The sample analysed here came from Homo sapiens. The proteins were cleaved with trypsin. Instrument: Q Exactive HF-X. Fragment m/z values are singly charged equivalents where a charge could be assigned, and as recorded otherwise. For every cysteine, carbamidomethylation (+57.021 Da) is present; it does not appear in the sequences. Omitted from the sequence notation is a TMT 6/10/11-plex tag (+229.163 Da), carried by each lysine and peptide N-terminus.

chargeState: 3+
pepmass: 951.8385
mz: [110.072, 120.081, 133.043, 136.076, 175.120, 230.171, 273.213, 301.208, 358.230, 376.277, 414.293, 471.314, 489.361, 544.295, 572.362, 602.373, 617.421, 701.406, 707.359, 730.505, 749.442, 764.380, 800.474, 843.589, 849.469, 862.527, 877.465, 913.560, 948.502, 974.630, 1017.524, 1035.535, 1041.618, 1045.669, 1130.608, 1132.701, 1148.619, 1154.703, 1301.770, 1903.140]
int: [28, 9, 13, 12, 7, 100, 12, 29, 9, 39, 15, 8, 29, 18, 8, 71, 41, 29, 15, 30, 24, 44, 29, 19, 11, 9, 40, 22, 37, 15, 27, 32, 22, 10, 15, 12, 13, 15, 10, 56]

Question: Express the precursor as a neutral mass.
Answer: 2852.494 Da [(m/z − 1.00728) × 3].

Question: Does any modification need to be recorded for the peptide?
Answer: No reportable modification.

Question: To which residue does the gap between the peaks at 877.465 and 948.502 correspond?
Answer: The difference is 71.037, which corresponds to alanine (A), residue mass 71.037.

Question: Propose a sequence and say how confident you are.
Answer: QGEYGLASICNGGGGASAMLIQKL
Reliability: 0.99
Alternative assignments: none found

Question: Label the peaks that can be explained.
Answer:
Imm-C(cam) 133.043
Imm-Y 136.076
tag ion 230.171
b1 358.230
y2 489.361
b3 544.295
y9++ 602.373
y3 617.421
b4 707.359
y4 730.505
b5 764.380
y5 843.589
a6 849.469
b6 877.465
b7 948.502
y6 974.630
b8-H2O 1017.524
b8 1035.535
y7 1045.669
b9-H2O 1130.608
y8 1132.701
b9 1148.619